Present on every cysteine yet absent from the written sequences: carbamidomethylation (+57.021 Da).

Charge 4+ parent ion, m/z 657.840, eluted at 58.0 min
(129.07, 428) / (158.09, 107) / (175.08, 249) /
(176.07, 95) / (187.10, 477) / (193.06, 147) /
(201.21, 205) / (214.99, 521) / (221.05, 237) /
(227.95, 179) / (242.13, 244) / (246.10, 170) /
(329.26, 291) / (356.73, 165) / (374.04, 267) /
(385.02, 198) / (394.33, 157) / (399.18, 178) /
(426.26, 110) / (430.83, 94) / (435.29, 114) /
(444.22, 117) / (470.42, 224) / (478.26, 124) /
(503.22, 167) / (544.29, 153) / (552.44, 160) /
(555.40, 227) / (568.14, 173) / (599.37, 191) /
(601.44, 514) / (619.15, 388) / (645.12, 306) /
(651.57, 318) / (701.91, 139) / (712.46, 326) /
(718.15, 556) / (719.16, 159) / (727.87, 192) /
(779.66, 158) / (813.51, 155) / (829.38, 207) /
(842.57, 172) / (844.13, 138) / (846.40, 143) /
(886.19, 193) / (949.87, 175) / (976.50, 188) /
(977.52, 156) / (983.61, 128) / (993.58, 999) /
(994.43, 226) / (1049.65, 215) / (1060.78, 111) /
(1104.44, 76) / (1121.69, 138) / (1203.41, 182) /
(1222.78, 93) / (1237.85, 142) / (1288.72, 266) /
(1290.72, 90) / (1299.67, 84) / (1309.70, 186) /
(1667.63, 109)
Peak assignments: y1 = 175.08 | y5 = 619.15 | y6 = 718.15 | y7 = 846.40 | y8 = 993.58 | y9 = 1121.69 | y10 = 1222.78 | y11 = 1309.70 | y13++ = 779.66 | y15+++ = 568.14 | b4 = 399.18 | b6 = 599.37 | b7 = 712.46 | b7++ = 356.73 | y1-NH3 = 158.09 | y7-NH3 = 829.38 | y8-NH3 = 976.50 | y9-NH3 = 1104.44 | y15-H2O++ = 842.57 | y17-H2O++ = 949.87 | b13-H2O++ = 651.57 | y6 13C = 719.16 | y8 13C = 994.43
Match: KAAQVTIQSSGTFSTKFQVENSNR
Reliability: 0.99
PTMs: none | Calculated mass: 2627.3303 Da | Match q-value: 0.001 | Taxon: Bos taurus | Measured neutral mass: 2627.331 Da | Residues the ladder does not order: K1-Q4, V5-T6, Q8-S9, S10-G11, T12-F13, E20-N23

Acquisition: The biological source of the sample is Danio rerio. Protein cleavage by trypsin. The mass spectrometer used was LTQ Orbitrap, with HCD as the fragmentation method. Expect fragment mass errors of up to 0.5 m/z.